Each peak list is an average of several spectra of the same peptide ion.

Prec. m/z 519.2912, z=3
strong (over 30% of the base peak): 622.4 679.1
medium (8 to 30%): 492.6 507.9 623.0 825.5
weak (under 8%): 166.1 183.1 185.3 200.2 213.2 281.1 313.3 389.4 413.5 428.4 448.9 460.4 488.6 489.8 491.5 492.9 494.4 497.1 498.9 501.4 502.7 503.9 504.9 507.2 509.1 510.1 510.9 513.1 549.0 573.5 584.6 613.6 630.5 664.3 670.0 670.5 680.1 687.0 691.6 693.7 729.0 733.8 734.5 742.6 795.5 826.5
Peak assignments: 448.9 is y7++; 492.6 is y8++ +S; 549.0 is y9++ +L; 622.4 is y10++ +F; 679.1 is y11++ +L; 200.2 is b2+ +AQ; 313.3 is b3+ +L; 460.4 is b4+ +F; 183.1 is b2-NH3+
Likeliest peptide: AQLFLSHEQITIR, very high
Theoretical neutral mass: 1554.8518 Da | Intensity explained: 59% | Backbone bonds with an ion: 5 of 12 | Stretches of unproven order: A1-Q2, H7-R13

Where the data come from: Taxon: Schizosaccharomyces pombe. Fragmentation was carried out by CID. Expect fragment mass errors of up to 0.5 m/z.